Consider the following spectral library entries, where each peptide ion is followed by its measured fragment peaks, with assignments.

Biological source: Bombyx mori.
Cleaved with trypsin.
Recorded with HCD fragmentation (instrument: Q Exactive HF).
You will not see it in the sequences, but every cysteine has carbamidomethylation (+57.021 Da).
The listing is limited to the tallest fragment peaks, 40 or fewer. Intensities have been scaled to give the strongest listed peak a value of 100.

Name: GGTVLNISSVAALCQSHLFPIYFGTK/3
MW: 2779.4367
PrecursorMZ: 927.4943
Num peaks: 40
120.081 52 imm(F)
129.103 39 y1-18
136.076 60 imm(Y)
143.118 20
147.113 20 y1
175.120 15
198.088 24 b3-18
199.181 18
200.140 18 LN-28 internal
216.099 32 b3
227.176 21
228.135 26 LN internal
269.162 35
287.172 14 y3-18
297.157 36 b4-18
298.214 14
305.183 17 y3
315.167 31 b4
400.257 13 a5
410.241 15 b5-18
428.252 18 b5
452.252 20 y4
525.268 16 b6-17
615.313 17 y5
638.353 17 b7-17
655.380 20 b7
825.453 47 y7
870.433 13
891.458 17 y15^2
921.490 16 parent-18^3
955.497 14 y8-17
972.523 26 y8
976.514 14 y17^2
1020.028 23 y18^2
1063.545 100 y19^2
1120.086 29 y20^2
1135.649 15
1177.109 57 y21^2
1233.652 39 y22^2
1597.787 16 y13
Probability: 99%

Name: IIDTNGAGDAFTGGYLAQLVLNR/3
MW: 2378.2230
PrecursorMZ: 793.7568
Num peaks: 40
120.081 100 imm(F)
126.055 8
129.066 8 GA internal
129.103 37
130.087 11
133.044 11
136.076 97 imm(Y)
143.118 16
147.113 20
159.092 15
175.120 24 y1
186.088 8 GAG internal
199.181 20 a2
200.104 8 AQ internal
201.124 12
212.104 8
216.099 31 TN internal
227.176 11 b2
228.099 8
230.078 15
258.145 8
289.163 14 y2
299.137 9
329.183 9
402.248 20 y3
501.317 21 y4
614.401 18 y5
742.459 25 y6
758.739 17
775.382 10
813.498 40 y7
820.448 9
908.487 8
926.583 16 y8
928.437 8 b10
1159.537 18 b12-17
1203.693 12 y11
1272.619 9
1290.602 9 b14
1343.663 8
Probability: 99%